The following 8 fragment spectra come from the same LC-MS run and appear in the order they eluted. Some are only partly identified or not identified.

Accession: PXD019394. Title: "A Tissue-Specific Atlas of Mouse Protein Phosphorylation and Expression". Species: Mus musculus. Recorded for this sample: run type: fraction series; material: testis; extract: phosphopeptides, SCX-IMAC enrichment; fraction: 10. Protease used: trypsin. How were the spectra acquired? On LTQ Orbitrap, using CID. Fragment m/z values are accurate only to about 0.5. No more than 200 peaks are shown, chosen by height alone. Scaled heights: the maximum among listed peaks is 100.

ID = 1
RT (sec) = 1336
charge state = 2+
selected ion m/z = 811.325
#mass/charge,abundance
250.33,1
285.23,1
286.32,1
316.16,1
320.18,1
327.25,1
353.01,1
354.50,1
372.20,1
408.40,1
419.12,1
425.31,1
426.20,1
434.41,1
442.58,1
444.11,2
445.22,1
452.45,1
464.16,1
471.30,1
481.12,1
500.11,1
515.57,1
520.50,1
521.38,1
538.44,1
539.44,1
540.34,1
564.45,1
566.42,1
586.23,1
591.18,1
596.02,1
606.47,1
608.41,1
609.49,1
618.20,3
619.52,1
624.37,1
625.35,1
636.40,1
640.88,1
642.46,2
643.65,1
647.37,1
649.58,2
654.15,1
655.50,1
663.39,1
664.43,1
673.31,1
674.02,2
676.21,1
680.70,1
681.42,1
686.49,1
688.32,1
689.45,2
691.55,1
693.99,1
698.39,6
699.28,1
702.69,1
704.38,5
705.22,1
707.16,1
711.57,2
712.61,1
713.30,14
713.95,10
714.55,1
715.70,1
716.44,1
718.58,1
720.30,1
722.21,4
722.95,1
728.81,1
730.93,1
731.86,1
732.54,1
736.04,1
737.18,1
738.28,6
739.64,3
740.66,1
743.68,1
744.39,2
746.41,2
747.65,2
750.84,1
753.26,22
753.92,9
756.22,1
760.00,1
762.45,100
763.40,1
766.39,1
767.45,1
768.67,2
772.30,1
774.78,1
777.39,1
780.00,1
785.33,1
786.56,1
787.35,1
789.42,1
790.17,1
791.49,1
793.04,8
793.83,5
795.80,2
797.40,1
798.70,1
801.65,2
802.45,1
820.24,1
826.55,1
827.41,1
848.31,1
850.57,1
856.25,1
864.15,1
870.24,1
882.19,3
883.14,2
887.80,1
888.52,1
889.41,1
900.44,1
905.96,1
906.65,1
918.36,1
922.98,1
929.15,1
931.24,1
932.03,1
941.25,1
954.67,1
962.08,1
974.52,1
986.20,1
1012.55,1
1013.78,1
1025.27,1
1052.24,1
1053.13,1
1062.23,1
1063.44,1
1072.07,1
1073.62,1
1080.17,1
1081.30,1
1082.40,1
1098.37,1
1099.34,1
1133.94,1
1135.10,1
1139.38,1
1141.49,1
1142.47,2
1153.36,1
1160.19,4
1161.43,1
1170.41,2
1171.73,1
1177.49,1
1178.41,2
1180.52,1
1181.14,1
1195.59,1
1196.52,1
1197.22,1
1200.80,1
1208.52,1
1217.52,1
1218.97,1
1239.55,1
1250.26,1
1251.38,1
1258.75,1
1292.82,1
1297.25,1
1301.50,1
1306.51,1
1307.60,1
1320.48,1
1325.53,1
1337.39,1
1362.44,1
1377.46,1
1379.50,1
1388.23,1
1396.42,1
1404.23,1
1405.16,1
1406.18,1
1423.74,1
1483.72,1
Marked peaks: no ion series assigned
Best match: none found

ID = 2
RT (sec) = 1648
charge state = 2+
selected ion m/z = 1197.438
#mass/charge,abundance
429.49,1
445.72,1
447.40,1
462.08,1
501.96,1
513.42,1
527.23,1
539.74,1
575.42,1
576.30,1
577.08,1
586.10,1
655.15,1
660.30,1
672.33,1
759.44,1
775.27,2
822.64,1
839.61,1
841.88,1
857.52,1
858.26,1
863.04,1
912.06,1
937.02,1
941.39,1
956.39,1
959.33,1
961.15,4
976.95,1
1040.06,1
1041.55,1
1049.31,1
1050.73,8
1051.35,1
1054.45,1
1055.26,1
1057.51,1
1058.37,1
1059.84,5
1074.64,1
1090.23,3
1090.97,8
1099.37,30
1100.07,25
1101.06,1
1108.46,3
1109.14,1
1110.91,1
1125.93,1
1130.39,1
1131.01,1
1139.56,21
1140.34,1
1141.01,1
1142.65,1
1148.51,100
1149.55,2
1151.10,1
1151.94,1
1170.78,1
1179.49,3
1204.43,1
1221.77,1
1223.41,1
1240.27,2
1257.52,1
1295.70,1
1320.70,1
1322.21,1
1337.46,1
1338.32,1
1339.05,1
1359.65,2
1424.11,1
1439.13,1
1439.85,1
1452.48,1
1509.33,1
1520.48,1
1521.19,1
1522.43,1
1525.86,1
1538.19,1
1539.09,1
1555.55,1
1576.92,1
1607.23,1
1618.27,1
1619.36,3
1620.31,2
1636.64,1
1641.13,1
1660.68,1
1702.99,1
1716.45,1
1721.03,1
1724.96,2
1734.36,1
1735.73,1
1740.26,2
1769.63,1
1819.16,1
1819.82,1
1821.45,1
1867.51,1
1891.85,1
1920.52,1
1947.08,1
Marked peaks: y13 = 1619.36 | y16²⁺ = 961.15 | b7 = 775.27 | y19-H3PO4²⁺ = 1099.37 | b9-H3PO4 = 959.33 | parent-H3PO4²⁺ = 1148.51 | y13 isotope = 1620.31
Best match: VVC[Carbamidomethyl]DADDS[Phospho]DS[Phospho]DVVS[Phospho]DKSGKR
Confidence: 0.35
Close rivals: VVC[Carbamidomethyl]DADDS[Phospho]DS[Phospho]DVVSDKS[Phospho]GKR 0.35; VVC[Carbamidomethyl]DADDS[Phospho]DSDVVS[Phospho]DKS[Phospho]GKR 0.10
The site of the modification is ambiguous.

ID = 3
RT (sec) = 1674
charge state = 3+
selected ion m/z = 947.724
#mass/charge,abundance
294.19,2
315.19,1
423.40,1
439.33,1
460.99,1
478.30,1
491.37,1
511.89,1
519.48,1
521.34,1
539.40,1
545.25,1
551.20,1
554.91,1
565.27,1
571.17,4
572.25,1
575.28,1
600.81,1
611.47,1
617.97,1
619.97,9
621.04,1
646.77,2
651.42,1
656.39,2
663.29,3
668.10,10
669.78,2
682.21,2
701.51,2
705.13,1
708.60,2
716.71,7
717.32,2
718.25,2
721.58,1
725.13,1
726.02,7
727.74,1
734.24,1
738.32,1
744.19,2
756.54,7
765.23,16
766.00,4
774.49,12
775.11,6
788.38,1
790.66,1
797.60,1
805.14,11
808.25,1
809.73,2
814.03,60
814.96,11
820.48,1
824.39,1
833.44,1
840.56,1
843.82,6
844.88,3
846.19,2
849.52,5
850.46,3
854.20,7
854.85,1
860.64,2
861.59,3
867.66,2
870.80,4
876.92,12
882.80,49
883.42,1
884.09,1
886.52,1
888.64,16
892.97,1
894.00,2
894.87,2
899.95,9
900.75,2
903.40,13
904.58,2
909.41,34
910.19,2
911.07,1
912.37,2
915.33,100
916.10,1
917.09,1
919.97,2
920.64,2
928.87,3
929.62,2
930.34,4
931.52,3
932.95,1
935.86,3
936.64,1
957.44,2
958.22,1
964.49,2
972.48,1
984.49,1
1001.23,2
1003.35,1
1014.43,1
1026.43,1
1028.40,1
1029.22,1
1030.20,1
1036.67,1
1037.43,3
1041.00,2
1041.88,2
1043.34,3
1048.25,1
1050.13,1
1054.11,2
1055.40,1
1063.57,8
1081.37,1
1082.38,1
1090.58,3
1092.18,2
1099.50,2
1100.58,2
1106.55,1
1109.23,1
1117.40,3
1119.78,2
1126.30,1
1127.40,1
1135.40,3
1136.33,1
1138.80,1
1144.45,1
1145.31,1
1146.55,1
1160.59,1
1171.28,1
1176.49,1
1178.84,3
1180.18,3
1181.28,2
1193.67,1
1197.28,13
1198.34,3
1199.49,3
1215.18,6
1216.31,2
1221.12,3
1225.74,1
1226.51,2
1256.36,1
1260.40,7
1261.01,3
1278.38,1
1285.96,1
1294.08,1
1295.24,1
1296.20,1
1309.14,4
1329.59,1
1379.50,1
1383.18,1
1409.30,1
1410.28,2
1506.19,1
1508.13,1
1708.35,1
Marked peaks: y5 = 663.29 | y10²⁺ = 619.97 | y13²⁺ = 765.23 | y15²⁺ = 849.52 | y16²⁺ = 899.95 | y23²⁺ = 1309.14 | b11 = 1215.18 | b11-H3PO4 = 1117.40 | b11-H2O = 1197.28 | b20-H3PO4²⁺ = 1041.00 | y11²⁺ or y12-H3PO4²⁺ = 668.10 | y14-H2O²⁺ or y14-NH3²⁺ = 805.14 | b7 or y14²⁺ = 814.03 | parent-H3PO4³⁺ = 915.33 | b11-H2O isotope = 1198.34
Best match: SHSGT[Phospho]S[Phospho]PDNTAPPPPPPRPQPSHS[Phospho]R
Confidence: 0.20
Close rivals: SHS[Phospho]GTS[Phospho]PDNTAPPPPPPRPQPSHS[Phospho]R 0.15; SHSGT[Phospho]S[Phospho]PDNTAPPPPPPRPQPS[Phospho]HSR 0.10; SHS[Phospho]GTS[Phospho]PDNTAPPPPPPRPQPS[Phospho]HSR 0.10
The site of the modification is ambiguous.

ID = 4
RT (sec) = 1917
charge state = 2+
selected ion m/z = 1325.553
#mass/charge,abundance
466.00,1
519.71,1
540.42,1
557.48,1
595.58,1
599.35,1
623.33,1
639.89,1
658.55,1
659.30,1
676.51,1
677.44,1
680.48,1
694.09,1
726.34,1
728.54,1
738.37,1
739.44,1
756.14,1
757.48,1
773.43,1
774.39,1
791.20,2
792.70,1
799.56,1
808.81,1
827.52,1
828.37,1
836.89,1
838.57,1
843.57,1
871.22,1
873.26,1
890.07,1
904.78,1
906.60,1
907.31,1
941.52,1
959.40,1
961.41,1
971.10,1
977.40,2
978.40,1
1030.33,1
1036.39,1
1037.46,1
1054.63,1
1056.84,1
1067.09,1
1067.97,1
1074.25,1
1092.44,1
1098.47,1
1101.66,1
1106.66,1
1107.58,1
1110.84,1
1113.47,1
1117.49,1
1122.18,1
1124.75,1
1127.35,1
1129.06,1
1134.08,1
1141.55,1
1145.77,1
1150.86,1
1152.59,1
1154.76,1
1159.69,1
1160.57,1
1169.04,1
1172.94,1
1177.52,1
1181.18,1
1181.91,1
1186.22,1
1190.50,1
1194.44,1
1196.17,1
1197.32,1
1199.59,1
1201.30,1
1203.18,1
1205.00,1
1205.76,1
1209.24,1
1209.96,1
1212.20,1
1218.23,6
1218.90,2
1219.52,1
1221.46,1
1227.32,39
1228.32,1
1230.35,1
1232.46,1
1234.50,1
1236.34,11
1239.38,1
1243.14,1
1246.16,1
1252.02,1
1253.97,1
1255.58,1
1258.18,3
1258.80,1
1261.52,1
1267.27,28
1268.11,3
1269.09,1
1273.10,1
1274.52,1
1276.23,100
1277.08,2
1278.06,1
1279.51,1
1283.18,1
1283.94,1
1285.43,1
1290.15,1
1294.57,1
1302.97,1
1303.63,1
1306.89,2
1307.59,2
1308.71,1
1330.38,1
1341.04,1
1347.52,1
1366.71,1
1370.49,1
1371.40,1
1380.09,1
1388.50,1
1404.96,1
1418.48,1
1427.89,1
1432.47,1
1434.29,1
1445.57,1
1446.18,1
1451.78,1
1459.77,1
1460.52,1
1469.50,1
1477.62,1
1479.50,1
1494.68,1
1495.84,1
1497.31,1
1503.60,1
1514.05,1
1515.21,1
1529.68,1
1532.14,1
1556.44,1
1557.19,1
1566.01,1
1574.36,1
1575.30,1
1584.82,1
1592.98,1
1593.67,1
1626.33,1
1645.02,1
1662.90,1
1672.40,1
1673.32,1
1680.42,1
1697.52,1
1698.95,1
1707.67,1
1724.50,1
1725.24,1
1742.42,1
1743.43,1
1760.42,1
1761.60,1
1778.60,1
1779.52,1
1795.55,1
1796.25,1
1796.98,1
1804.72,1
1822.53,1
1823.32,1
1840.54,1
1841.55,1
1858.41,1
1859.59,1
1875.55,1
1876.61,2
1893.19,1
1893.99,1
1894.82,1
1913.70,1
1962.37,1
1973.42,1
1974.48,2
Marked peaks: parent-H3PO4²⁺ = 1276.23
Best match: TARPN[Deamidated]SEAPLS[Phospho]GS[Phospho]EDADDSNKLSK
Confidence: 0.25
Close rivals: TARPNSEAPLS[Phospho]GS[Phospho]EDADDSNKLSK as its M+1 isotope 0.10; TARPNS[Phospho]EAPLSGS[Phospho]EDADDSNKLSK as its M+1 isotope 0.10

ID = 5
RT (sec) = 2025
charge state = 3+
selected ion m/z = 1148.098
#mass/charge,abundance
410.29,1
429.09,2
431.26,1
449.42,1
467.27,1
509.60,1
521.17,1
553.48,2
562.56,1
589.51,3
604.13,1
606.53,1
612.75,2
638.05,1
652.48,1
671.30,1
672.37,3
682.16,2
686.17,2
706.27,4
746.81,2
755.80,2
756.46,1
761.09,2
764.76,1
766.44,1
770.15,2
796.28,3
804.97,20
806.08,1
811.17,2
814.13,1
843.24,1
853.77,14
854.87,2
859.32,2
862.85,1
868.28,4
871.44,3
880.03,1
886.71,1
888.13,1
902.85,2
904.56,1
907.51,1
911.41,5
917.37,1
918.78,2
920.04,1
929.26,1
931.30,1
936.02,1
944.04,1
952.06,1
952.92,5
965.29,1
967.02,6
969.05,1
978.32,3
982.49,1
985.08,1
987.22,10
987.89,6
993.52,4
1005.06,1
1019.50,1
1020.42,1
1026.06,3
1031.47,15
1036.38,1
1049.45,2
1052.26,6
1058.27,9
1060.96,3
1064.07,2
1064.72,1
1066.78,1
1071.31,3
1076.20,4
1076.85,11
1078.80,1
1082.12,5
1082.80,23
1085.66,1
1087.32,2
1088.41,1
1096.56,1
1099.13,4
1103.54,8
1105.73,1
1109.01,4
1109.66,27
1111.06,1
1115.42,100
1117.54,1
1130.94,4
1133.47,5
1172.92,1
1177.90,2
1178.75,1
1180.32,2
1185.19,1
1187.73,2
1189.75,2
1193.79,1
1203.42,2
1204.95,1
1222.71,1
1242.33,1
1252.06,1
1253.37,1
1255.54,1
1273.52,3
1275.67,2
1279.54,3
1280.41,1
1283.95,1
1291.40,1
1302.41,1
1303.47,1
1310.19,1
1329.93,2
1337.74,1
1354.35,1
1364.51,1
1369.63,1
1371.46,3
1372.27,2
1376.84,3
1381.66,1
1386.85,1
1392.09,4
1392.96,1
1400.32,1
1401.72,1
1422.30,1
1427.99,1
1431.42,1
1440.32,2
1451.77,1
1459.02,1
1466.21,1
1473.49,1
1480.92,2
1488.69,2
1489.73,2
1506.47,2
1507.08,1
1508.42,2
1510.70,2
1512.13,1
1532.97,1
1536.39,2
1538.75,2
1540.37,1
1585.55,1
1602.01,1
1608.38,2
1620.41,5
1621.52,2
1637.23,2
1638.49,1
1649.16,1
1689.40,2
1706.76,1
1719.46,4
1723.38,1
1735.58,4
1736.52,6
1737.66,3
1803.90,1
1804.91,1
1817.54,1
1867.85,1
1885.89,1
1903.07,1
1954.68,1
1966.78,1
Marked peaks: y11 = 1371.46 | y14²⁺ = 853.77 | y15²⁺ = 911.41 | y18²⁺ = 1082.12 | y28³⁺ = 1058.27 | b13 = 1279.54 | b16²⁺ = 811.17 | b17 = 1735.58 | b17²⁺ = 868.28 | y9-H3PO4²⁺ = 553.48 | y11-H3PO4 = 1273.52 | y14-H3PO4²⁺ = 804.97 | y21-H3PO4²⁺ = 1187.73 | b20-H3PO4²⁺ = 987.22 | b22-H3PO4²⁺ = 1071.31 | parent-H3PO4³⁺ = 1115.42 | b13 isotope = 1280.41 | y11 isotope = 1372.27
Best match: GPDGTLENGEDHGPEDDPAS[Phospho]PAS[Phospho]TEDEHYSR as its M+1 isotope
Confidence: 0.50
Close rivals: GPDGTLENGEDHGPEDDPAS[Phospho]PASTEDEHYS[Phospho]R as its M+1 isotope 0.30; GPDGTLEN[Deamidated]GEDHGPEDDPAS[Phospho]PAS[Phospho]TEDEHYSR 0.05; GPDGTLENGEDHGPEDDPAS[Phospho]PAST[Phospho]EDEHYSR as its M+1 isotope 0.05

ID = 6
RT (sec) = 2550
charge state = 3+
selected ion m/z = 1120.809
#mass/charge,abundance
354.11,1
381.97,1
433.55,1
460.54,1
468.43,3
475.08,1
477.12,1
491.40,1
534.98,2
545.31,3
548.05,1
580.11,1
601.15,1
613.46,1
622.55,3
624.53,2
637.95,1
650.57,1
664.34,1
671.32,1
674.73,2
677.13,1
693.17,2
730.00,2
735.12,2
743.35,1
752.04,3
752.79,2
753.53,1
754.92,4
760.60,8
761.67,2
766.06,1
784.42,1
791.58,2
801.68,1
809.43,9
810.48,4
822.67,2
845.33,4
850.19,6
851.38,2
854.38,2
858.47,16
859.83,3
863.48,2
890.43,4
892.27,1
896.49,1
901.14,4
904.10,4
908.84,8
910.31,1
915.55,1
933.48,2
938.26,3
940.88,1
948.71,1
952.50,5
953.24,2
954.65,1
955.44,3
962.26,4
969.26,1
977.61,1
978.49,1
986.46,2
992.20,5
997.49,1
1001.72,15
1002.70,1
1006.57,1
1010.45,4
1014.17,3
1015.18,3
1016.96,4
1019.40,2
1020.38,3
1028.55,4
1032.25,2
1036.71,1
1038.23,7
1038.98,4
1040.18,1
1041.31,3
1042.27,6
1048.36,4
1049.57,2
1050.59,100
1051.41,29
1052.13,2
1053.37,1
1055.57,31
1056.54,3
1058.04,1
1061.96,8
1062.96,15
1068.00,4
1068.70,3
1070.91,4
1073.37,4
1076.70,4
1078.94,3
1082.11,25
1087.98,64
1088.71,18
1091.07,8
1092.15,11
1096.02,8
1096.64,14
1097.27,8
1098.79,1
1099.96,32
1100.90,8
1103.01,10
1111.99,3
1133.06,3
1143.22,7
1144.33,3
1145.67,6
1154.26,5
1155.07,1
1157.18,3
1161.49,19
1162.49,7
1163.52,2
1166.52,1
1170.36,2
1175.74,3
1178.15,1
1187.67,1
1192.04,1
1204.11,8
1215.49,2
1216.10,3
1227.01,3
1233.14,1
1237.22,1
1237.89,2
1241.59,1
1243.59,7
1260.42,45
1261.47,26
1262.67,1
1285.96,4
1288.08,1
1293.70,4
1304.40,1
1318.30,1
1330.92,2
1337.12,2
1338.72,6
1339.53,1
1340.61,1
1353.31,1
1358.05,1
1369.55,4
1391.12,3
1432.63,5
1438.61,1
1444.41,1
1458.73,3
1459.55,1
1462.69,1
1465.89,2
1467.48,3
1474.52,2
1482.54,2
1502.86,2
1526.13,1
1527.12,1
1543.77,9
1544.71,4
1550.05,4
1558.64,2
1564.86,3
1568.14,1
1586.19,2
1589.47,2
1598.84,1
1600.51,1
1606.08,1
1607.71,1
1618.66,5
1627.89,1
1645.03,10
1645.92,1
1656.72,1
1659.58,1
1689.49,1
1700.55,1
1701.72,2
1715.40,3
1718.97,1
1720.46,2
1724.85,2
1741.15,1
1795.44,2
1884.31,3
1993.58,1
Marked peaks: y13 = 1618.66 | y14²⁺ = 858.47 | y15²⁺ = 908.84 | y18²⁺ = 1050.59 | y19²⁺ = 1099.96 | b9 = 890.43 | b11 = 1048.36 | b12 = 1161.49 | b16 = 1543.77 | b17 = 1645.03 | b21²⁺ = 1061.96 | b22²⁺ = 1145.67 | y14-H3PO4²⁺ = 809.43 | y15-H3PO4²⁺ = 859.83 | b13-NH3 = 1243.59 | b22-H3PO4²⁺ = 1096.64 | b23-H3PO4²⁺ = 1154.26 | b24²⁺ or b13 = 1260.42 | parent-H3PO4³⁺ = 1087.98 | b12 isotope = 1162.49 | b16 isotope = 1544.71 | b17 isotope = 1645.92
Best match: NKDSASDTASAIVPSVTPS[Phospho]VDS[Phospho]DDESFSKDK as its M+1 isotope
Confidence: 0.40
Close rivals: NKDSASDTASAIVPSVTPS[Phospho]VDSDDES[Phospho]FSKDK as its M+1 isotope 0.20; NKDSASDTASAIVPSVTPS[Phospho]VDSDDESFS[Phospho]KDK as its M+1 isotope 0.10
The site of the modification is ambiguous.

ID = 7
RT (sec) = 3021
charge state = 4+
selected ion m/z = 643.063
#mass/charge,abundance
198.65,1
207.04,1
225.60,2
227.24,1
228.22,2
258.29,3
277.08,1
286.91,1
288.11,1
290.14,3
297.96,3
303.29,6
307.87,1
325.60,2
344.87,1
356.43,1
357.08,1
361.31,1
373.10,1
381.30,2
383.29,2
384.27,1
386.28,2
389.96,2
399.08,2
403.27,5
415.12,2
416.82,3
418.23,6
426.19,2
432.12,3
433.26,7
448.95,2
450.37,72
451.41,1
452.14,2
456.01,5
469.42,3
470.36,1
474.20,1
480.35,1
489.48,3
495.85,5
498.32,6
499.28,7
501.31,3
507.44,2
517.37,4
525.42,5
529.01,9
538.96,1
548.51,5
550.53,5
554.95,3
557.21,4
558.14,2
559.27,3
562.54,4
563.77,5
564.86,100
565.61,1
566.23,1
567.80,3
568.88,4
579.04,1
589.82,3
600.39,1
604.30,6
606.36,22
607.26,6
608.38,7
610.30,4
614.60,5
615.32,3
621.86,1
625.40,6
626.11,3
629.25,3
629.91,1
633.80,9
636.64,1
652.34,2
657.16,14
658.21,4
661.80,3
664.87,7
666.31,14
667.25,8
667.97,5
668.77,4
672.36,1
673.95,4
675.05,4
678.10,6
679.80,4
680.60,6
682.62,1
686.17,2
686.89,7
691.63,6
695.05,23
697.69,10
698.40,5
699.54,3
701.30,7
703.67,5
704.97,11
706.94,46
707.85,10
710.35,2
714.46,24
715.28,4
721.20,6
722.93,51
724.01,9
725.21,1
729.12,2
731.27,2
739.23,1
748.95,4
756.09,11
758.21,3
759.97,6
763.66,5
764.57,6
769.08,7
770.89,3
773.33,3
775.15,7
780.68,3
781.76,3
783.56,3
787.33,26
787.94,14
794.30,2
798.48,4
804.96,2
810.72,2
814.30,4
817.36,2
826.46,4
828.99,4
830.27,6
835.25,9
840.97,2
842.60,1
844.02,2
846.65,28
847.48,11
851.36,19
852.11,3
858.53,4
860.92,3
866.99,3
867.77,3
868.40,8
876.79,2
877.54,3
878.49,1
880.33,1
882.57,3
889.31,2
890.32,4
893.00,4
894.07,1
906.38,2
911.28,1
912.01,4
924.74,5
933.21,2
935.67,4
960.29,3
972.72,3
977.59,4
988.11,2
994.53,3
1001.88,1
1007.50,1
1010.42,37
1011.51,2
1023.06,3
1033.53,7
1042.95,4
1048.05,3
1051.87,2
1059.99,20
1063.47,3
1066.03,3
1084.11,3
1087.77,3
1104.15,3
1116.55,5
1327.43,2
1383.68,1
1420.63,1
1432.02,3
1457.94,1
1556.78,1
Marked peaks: y2 = 303.29 | y3 = 450.37 | y5 = 606.36 | y7 = 835.25 | b11²⁺ = 666.31 | b12²⁺ = 722.93 | b13²⁺ = 787.33 | b17²⁺ = 1010.42 | b18²⁺ = 1059.99 | y3 isotope = 451.41 | y5 isotope = 607.26
Best match: VQQAPIEEHWIIEC[Carbamidomethyl]NDGVFQR as its M+1 isotope
Confidence: 0.98
Bond coverage: 8 of 20

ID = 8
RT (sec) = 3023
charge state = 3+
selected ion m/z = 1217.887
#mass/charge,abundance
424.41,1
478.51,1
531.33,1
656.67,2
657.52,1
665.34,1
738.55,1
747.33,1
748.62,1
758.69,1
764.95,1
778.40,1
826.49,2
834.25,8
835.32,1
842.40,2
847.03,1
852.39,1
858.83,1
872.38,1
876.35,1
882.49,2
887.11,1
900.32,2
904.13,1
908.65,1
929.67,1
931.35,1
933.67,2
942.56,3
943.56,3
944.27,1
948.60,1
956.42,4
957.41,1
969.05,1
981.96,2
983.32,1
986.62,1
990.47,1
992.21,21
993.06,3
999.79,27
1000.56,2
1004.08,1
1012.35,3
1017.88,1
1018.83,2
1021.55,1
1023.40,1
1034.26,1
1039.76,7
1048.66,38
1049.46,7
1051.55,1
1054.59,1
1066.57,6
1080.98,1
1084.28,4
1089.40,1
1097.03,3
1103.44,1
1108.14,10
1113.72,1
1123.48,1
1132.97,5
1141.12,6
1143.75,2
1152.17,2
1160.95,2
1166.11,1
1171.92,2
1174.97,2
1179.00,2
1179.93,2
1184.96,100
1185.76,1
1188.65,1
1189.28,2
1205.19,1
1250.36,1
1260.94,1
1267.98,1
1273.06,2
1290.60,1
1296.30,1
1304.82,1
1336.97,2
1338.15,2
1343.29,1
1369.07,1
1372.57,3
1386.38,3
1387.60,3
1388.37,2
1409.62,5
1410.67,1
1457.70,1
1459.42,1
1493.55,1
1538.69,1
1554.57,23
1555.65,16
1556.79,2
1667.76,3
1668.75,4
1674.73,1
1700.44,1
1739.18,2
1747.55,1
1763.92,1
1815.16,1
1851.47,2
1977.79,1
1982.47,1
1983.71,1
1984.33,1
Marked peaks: y15 = 1554.57 | y22²⁺ = 1179.00 | b12 = 1409.62 | b16²⁺ = 956.42 | b18²⁺ = 1048.66 | b19²⁺ = 1097.03 | b20²⁺ = 1132.97 | y31-H3PO4³⁺ = 1108.14 | b12-H3PO4²⁺ = 656.67 | b18-H3PO4²⁺ = 999.79 | b21-H2O²⁺ = 1171.92 | b14²⁺ or y16²⁺ = 834.25 | y19²⁺ or b17²⁺ = 992.21 | parent-H3PO4³⁺ = 1184.96 | b12 isotope = 1410.67 | y15 isotope = 1555.65
Best match: TEGS[Phospho]PERATREDEEMLALPAPAEAAAESENLER as its M+2 isotope
Confidence: 0.75
Close rivals: T[Phospho]EGSPERATREDEEMLALPAPAEAAAESENLER as its M+2 isotope 0.10; TEGSPERAT[Phospho]REDEEMLALPAPAEAAAESENLER as its M+2 isotope 0.05
The site of the modification is ambiguous.